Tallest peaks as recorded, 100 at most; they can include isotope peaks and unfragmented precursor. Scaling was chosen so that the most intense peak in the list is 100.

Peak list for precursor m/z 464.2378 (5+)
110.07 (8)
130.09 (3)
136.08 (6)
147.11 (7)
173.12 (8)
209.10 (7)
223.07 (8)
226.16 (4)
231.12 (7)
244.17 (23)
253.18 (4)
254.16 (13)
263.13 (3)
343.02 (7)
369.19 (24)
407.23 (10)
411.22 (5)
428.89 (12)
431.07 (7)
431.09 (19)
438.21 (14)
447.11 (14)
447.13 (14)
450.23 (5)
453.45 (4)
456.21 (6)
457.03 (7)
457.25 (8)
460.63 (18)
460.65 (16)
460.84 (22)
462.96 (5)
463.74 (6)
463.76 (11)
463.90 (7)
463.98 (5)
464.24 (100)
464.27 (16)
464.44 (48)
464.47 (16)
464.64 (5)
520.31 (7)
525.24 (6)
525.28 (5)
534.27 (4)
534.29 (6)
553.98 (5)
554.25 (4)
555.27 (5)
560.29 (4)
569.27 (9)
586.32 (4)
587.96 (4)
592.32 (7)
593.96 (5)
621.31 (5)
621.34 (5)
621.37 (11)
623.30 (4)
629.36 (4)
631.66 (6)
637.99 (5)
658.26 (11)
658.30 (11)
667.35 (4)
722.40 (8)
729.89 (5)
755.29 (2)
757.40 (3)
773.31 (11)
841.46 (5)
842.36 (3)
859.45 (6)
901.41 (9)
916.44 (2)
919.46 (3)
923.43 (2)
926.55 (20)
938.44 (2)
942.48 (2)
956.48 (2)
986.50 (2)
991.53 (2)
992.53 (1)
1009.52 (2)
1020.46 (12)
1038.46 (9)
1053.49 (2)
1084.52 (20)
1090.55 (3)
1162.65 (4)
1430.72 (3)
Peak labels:
mz,ion
464.24,precursor^5
464.44,precursor^5 isotope
369.19,b3
244.17,y2
460.84,precursor-17^5
460.63,precursor-18^5
438.21,b4-18
254.16,b2
1020.46,b9-18
621.37,y5
773.31,b7
407.23,y3
1038.46,b9
569.27,b10^2
901.41,b8
110.07,imm(H)
722.40,y6
520.31,y4
147.11,y1
592.32,y15^3
136.08,imm(Y)
525.24,b5-18
534.29,y9^2
859.45,y7
464.64,precursor^5 2nd isotope
553.98,y14^3
525.28,y9-18^2
621.34,y16^3
841.46,y7-18
226.16,y2-18
1162.65,y10-18
130.09,y1-17
263.13,b5-18^2
755.29,b7-18
Top candidate: RPDSSDDKHVLAHHTTIYPK, probability 0.99
Mods: none
Measured neutral mass: 2316.153 Da
Residues whose order the peaks leave open: R1-P2, A12-H13

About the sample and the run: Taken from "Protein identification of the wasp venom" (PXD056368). Sample details: organism: Vespa mandarinia; material: venom sac (female wasp); extract: acetone-precipitated protein, SDS-PAGE in-gel tryptic digest. Proteins were digested with trypsin. The experiment used TripleTOF 5600+ as its mass spectrometer.